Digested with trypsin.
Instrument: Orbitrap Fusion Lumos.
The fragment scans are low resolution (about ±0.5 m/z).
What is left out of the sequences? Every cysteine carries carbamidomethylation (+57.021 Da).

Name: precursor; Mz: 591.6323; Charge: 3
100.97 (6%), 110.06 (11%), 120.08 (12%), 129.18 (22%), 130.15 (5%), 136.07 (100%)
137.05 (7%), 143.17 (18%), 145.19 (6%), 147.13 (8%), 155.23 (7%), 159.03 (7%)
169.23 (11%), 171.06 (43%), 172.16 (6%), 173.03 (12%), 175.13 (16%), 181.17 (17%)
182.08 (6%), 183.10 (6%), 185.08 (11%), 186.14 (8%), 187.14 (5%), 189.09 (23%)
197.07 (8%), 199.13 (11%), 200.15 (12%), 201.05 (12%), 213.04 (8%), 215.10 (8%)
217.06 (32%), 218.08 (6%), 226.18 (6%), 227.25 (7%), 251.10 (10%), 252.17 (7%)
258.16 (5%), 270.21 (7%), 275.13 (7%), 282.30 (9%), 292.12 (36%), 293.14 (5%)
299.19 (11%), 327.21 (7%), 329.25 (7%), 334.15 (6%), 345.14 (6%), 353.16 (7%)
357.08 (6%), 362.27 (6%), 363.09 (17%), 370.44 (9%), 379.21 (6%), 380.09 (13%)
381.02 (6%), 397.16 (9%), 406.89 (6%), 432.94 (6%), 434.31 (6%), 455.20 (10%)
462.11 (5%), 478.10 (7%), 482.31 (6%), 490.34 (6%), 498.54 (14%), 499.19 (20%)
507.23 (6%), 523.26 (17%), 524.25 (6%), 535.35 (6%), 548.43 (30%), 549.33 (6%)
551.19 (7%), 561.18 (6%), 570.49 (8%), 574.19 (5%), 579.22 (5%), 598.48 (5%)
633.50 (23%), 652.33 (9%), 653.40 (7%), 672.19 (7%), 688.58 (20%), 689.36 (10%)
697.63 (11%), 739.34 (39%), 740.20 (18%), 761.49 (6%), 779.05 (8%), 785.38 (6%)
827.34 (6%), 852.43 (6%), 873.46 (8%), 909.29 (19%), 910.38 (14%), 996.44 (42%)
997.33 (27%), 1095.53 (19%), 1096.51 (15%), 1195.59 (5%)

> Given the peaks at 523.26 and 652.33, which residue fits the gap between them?
The peaks are 129.07 apart, matching glutamate (E) with residue mass 129.04.

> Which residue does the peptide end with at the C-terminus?
R, that is, arginine.

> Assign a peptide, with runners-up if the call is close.
#1 TDYQAVVSGISEGYKR (prob. 99%)

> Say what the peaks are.
imm Y 136.07
y1 175.13
a2 189.09
b2-H2O 199.13
b2 217.06
y6^2+ 370.44
b3 380.09
y8^2+ 455.20
y9^2+ 499.19
y4 523.26
y4 isotope 524.25
y10^2+ 548.43
b5 579.22
y12^2+ 633.50
y5 652.33
y13^2+ 697.63
y6 739.34
y6 isotope 740.20
y14^2+ 779.05
y7 852.43
y8 909.29
y8 isotope 910.38
y9 996.44
y9 isotope 997.33
y10 1095.53
y10 isotope 1096.51

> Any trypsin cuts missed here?
The number of missed sites is 1: after K15.

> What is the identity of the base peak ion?
Ion: imm Y. m/z: 136.07. Corresponds to the immonium ion of tyrosine.

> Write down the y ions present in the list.
y1, y4, y5, y6, y7, y8, y9, y10, y12, y13 and y14.

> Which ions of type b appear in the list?
b2, b3 and b5.